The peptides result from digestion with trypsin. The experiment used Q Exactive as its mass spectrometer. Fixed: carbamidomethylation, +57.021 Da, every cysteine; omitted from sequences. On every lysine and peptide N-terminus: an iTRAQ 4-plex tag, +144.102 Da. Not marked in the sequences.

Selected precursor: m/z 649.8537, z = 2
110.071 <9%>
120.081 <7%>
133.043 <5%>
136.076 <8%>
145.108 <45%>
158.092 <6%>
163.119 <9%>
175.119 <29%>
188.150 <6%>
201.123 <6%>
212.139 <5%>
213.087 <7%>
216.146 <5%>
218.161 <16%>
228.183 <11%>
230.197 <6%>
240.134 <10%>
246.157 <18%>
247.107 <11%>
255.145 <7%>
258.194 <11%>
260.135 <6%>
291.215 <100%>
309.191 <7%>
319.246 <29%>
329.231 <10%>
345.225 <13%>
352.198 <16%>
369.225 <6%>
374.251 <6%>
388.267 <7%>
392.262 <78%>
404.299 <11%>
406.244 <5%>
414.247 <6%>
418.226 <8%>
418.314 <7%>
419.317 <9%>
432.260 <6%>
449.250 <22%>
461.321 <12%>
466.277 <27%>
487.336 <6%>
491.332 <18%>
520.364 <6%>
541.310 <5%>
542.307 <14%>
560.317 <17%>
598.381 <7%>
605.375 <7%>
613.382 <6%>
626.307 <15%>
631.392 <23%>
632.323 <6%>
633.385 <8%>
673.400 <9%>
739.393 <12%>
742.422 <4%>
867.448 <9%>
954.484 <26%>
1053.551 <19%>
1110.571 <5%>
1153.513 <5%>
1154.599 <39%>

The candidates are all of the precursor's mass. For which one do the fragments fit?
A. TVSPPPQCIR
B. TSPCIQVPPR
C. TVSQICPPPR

It's C: TVSQICPPPR.

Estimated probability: 99%
Peak assignments:
175.119,y1
369.225,y3
466.277,y4
626.307,y5
739.393,y6
867.448,y7
954.484,y8
1053.551,y9
246.157,b1
345.225,b2
432.260,b3
560.317,b4
673.400,b5
158.092,y1-NH3
255.145,y2-NH3
352.198,y3-NH3
449.250,y4-NH3
414.247,b3-H2O
542.307,b4-H2O
218.161,a1
133.043,C(cam) immonium
145.108,tag ion